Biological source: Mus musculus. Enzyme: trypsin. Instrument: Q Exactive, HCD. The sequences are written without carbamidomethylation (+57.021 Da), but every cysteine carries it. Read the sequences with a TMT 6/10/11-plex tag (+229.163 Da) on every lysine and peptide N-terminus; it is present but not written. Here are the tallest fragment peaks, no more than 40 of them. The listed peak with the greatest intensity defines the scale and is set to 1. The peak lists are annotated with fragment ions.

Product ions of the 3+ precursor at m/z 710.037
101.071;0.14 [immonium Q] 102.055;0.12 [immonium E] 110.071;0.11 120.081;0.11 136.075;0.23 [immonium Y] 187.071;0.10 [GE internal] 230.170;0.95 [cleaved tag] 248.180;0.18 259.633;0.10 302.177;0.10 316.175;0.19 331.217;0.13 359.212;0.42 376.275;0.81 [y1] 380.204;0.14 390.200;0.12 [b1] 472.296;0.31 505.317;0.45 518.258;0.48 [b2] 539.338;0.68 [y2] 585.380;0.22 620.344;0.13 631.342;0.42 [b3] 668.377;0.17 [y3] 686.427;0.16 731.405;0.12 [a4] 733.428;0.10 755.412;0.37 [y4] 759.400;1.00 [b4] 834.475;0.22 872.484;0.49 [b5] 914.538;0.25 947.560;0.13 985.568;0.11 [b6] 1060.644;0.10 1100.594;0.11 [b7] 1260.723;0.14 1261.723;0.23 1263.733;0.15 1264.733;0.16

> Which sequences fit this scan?
1. CQLQLLDSGESEYK (confidence 0.99)
Looks chimeric with: ELLTLDEK [z=2] - b2 472.296, y2 505.317, b3 585.380, y3 620.344, b4 686.427, y4 733.428, y5 834.475, b6 914.538, y6 947.560, y7 1060.644